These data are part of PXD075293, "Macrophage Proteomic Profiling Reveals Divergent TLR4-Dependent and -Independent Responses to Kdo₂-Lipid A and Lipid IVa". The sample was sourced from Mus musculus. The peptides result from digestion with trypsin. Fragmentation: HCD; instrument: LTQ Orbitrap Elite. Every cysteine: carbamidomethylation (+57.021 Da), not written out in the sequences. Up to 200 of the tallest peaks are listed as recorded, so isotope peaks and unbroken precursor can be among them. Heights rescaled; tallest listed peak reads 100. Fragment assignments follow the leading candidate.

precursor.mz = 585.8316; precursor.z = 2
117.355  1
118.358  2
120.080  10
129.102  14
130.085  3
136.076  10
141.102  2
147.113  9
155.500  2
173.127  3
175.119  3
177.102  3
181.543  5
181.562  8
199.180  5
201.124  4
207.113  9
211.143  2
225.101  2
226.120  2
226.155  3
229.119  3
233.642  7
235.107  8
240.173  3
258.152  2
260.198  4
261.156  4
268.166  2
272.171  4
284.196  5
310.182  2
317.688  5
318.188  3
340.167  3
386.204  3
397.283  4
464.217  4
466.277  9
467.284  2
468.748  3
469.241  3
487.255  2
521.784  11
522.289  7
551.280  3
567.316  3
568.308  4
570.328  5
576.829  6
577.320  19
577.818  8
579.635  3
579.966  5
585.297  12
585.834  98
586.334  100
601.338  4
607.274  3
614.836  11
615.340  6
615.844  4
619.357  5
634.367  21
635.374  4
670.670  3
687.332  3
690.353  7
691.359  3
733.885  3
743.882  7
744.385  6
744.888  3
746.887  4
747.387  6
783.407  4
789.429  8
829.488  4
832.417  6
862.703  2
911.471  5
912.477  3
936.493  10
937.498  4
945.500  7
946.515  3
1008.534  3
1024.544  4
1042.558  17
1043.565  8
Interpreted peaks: {"120.080": "Imm-F", "129.102": "y1-H2O", "130.085": "y1-NH3", "136.076": "Imm-Y", "147.113": "y1", "226.155": "b2", "260.198": "y2", "521.784": "y8 2+", "522.289": "y8 2+ iso1", "570.328": "y4", "576.829": "prec-H2O 2+", "577.320": "prec-NH3 2+", "577.818": "prec-NH3 2+ iso1", "585.834": "prec 2+", "586.334": "prec 2+ iso1", "601.338": "b5", "832.417": "y6", "911.471": "b7", "912.477": "b7 iso1", "945.500": "y7", "1024.544": "b8", "1042.558": "y8", "1043.565": "y8 iso1"}
Call: KPLFDYFIK (prob. 99%)
Modified residues: none | Formula: C60H87N11O13 | Precursor error: +0.1 ppm | Intensity explained: 54% | Backbone bonds with an ion: 6 of 8 | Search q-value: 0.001 | Protein match: Isoleucine--tRNA ligase, cytoplasmic (Iars1, Q8BU30) | Protein positions: 290-298 | Species: Mus musculus | Cleavage: one end was not made by the enzyme | Residues the ladder does not order: F4-D5, Y6-F7